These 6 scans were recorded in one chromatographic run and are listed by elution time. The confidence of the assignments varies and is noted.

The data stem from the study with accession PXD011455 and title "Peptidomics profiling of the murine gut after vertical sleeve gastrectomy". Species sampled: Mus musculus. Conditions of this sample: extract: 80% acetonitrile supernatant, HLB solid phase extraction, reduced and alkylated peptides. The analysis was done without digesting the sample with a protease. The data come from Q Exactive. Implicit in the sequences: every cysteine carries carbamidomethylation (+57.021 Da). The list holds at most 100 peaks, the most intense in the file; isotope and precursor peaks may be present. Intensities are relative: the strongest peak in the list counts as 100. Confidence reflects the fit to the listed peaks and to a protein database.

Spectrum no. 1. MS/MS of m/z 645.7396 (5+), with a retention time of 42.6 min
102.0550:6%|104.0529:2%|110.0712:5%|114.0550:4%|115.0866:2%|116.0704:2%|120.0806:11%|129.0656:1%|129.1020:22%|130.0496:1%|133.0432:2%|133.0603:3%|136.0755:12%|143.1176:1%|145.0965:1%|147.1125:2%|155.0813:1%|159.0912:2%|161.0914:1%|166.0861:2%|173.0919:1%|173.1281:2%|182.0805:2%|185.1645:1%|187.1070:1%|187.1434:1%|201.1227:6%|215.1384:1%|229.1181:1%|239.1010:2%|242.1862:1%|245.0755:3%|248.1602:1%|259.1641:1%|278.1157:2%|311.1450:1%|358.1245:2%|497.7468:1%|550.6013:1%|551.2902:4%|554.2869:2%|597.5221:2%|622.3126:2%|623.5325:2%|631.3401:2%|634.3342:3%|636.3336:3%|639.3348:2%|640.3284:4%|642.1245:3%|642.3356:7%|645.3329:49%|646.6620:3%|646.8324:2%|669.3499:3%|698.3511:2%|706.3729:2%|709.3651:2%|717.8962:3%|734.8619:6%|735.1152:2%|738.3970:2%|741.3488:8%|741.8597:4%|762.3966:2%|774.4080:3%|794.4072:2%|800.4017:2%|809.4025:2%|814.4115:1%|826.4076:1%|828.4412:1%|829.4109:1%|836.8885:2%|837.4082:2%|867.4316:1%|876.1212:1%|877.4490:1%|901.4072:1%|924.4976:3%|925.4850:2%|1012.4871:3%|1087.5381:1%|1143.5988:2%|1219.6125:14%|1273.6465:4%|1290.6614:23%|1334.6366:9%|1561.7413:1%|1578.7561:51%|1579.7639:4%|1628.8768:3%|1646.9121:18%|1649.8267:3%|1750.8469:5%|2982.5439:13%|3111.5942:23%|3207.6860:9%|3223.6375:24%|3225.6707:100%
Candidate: not identified

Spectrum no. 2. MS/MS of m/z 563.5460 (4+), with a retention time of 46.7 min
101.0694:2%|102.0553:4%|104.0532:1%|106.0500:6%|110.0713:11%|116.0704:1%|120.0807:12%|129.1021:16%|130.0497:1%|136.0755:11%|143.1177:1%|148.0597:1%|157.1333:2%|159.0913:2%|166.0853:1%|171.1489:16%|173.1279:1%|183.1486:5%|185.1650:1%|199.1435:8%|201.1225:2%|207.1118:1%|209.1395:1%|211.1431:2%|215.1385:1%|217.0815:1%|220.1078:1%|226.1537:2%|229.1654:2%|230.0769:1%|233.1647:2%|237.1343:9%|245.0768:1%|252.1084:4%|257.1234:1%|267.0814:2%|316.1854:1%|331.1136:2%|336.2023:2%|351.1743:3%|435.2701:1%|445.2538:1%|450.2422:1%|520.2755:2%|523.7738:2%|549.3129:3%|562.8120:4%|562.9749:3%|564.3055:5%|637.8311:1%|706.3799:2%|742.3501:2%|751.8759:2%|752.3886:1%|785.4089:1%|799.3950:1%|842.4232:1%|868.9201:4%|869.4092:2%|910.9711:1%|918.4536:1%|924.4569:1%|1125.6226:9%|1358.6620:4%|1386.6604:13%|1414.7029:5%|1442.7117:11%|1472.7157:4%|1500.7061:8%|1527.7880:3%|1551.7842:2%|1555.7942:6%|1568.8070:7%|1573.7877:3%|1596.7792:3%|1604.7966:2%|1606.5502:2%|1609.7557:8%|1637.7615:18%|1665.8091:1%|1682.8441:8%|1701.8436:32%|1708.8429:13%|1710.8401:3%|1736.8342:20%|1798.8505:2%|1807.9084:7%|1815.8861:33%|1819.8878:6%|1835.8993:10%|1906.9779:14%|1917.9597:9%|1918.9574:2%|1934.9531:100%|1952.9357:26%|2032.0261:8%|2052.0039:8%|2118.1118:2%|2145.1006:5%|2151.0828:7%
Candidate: no peptide assigned
Some peaks fit a peptide that may have been co-isolated: VVVHNPSRPWWERYQPIS (4+), giving y1 106.0500, b2 199.1435, y3 316.1854, b4 435.2701, b5 549.3129, y12 1604.7966, y13 1701.8436, y14 1815.8861, b16 2032.0261, b17 2145.1006, y17 2151.0828

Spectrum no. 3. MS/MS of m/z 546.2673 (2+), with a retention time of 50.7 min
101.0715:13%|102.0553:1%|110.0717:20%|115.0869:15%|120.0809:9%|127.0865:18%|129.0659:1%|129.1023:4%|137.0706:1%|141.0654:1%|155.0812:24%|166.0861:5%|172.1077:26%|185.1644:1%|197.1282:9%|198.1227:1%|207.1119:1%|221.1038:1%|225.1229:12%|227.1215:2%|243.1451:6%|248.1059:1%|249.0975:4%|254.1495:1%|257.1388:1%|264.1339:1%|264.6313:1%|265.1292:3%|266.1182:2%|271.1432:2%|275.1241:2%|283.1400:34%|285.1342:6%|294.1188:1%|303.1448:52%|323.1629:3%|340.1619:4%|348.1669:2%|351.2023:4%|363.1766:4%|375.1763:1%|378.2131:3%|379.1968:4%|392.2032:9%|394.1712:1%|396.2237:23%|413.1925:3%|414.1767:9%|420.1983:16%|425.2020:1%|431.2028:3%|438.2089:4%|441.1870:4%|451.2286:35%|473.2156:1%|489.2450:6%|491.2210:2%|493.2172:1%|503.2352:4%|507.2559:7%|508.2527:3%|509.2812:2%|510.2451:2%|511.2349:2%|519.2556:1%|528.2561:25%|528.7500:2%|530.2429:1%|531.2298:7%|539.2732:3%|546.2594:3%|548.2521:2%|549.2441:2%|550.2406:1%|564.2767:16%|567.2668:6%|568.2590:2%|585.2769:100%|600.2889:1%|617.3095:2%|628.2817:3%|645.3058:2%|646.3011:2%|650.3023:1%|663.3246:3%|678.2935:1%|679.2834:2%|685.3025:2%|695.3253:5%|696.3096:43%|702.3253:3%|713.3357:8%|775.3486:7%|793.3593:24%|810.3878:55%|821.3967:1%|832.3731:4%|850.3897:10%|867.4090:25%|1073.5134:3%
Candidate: [Gln->pyro-Glu]-QLGPQGPQHF - 99%
Mass error: +0.4 ppm
Bond coverage: 8 of 9
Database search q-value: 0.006
Organism: Mus musculus
Order taken from the database: Q1-L2
Assigned peaks:
y5 585.2769
y7 810.3878
y2 303.1448
y6-NH3 696.3096
GPQ internal 283.1400
y4 528.2561
y8 867.4090
y7-NH3 793.3593
GP internal 155.0812
LGPQ internal 396.2237
Imm-H 110.0717
GP-CO internal 127.0865
GPQH internal 420.1983
b6 564.2767
Imm-Q 101.0715
b2 225.1229
y8-NH3 850.3897
a2 197.1282
y3-NH3 414.1767
Imm-F 120.0809
y6 713.3357
b5 507.2559
y2-H2O 285.1342
b5-H2O 489.2450
y1 166.0861
PQH internal 363.1766
b4 379.1968
a4 351.2023
GPQG internal 340.1619
y3 431.2028
PQGPQ internal 508.2527
y3-H2O 413.1925
y4-H2O 510.2451
PQGPQH internal 645.3058
a3 254.1495
b3-H2O 264.1339
b2-H2O 207.1119

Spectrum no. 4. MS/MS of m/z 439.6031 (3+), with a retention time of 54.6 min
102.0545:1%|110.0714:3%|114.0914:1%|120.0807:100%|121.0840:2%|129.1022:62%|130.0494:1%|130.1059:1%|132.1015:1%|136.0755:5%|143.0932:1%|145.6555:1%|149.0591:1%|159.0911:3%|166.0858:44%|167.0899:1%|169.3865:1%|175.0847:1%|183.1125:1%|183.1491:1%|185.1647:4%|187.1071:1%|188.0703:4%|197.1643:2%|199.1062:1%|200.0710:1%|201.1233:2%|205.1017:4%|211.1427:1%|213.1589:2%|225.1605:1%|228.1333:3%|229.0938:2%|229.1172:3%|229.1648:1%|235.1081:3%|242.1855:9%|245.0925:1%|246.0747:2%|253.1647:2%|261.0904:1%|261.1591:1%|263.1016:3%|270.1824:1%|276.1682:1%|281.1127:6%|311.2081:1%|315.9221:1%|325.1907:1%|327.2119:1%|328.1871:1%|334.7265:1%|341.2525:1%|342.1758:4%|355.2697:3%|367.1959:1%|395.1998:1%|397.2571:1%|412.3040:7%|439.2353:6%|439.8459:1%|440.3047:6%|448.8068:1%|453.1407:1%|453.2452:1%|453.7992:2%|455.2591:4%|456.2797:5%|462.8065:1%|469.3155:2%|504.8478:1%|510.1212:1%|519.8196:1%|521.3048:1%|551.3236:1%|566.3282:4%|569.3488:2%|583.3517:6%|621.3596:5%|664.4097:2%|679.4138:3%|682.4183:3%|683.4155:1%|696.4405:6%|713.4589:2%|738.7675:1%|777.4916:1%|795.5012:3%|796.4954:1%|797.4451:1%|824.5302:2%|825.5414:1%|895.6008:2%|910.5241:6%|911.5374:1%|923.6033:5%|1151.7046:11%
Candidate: LKINNLKVLDF - 98%
Mass error: +0.8 ppm
Bond coverage: 9 of 10
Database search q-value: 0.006
Organism: Mus musculus
Order taken from the database: L1-K2
Assigned peaks:
Imm-F 120.0807
y1 166.0858
b10 1151.7046
b2 242.1855
b6 696.4405
b5 583.3517
y2 281.1127
KVLD internal 456.2797
y5 621.3596
b8 923.6033
INN internal 342.1758
VL-CO internal 185.1647
b5-NH3 566.3282
INNL internal 455.2591
IN internal 228.1333
b6-NH3 679.4138
b3 355.2697
y2-H2O 263.1016
LD internal 229.1172
a8 895.6008
NN internal 229.0938
b7 824.5302
VL internal 213.1589
Imm-F isotope 121.0840
b4 469.3155
LD-CO internal 201.1233
VLD internal 328.1871
LKV internal 341.2525
b2-NH3 225.1605
y1 isotope 167.0899

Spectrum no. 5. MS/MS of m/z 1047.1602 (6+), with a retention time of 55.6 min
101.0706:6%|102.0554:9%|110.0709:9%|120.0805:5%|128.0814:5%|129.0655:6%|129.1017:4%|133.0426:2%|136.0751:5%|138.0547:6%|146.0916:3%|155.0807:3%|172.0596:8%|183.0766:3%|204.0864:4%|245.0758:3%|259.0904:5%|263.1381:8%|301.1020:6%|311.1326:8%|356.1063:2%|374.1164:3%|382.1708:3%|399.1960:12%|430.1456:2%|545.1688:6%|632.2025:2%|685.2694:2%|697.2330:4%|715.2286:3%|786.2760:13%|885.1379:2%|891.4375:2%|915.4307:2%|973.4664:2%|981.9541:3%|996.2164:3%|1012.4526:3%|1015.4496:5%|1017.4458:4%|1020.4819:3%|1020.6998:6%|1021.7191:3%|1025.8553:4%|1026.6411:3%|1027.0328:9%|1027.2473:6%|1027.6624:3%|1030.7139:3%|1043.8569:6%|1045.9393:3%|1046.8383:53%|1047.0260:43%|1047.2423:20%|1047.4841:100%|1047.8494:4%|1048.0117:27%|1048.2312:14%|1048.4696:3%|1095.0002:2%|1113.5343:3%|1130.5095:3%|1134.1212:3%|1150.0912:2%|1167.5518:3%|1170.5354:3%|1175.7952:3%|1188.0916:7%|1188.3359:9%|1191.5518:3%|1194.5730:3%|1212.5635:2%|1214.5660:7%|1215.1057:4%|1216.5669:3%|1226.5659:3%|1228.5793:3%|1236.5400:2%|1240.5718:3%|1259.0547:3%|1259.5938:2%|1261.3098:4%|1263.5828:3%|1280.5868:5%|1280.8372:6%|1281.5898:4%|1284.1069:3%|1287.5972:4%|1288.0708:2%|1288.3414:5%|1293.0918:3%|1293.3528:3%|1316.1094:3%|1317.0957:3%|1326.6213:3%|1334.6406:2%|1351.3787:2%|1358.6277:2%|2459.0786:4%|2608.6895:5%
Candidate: unknown

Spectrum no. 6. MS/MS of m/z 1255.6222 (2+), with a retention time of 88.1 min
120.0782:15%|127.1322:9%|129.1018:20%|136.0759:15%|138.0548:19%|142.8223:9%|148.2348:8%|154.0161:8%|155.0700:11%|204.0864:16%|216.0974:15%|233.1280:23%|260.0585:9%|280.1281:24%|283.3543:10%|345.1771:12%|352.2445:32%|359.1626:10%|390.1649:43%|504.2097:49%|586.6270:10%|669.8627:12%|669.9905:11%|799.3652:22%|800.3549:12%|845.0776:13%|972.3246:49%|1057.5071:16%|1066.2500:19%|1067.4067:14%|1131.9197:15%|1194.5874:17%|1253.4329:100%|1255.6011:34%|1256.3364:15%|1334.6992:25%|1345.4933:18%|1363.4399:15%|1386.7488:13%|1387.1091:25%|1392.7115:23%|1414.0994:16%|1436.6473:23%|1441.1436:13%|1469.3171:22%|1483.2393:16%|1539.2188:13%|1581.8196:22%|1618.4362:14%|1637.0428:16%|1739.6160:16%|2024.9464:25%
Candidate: unknown